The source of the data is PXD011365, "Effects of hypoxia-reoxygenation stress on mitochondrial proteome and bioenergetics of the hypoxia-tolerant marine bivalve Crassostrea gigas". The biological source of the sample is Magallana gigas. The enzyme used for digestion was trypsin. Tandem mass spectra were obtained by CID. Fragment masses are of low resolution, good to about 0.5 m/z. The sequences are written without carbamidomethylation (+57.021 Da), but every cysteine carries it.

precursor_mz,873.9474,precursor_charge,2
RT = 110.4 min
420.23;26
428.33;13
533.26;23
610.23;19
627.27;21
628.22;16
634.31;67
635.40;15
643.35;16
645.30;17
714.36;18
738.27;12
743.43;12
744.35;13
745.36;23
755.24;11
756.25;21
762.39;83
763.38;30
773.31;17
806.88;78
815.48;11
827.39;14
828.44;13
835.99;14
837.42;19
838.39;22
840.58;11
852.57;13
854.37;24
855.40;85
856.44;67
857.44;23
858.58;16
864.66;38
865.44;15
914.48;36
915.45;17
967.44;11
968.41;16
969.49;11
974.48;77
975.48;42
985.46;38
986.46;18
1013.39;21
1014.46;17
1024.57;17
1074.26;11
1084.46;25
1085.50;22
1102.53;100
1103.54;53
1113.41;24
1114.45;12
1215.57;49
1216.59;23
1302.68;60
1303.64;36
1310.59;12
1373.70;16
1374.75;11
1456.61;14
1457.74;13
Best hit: SGNDASLQVIQTLEGSK
Probability correct: 0.99
Mods: none | Chemical formula: C72H123N21O29 | Monoisotopic mass: 1745.8796 Da | Matched intensity: 60% | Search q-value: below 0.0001
Fragment ions:
  420.23 y4
  533.26 y5
  627.27 b7-H2O
  634.31 y6
  635.40 y6 isotope
  645.30 b7
  744.35 y7-H2O
  755.24 b8-H2O
  756.25 b8-NH3
  762.39 y7
  763.38 y7 isotope
  773.31 b8
  854.37 b9-H2O
  864.66 prec-H2O++
  967.44 b10-H2O
  968.41 b10-NH3
  969.49 b10-NH3 isotope
  974.48 y9
  975.48 y9 isotope
  985.46 b10
  986.46 b10 isotope
  1102.53 y10
  1103.54 y10 isotope
  1113.41 b11
  1114.45 b11 isotope
  1215.57 y11
  1216.59 y11 isotope
  1302.68 y12
  1303.64 y12 isotope
  1310.59 b13-NH3
  1373.70 y13
  1374.75 y13 isotope
  1456.61 b14
  1457.74 b14 isotope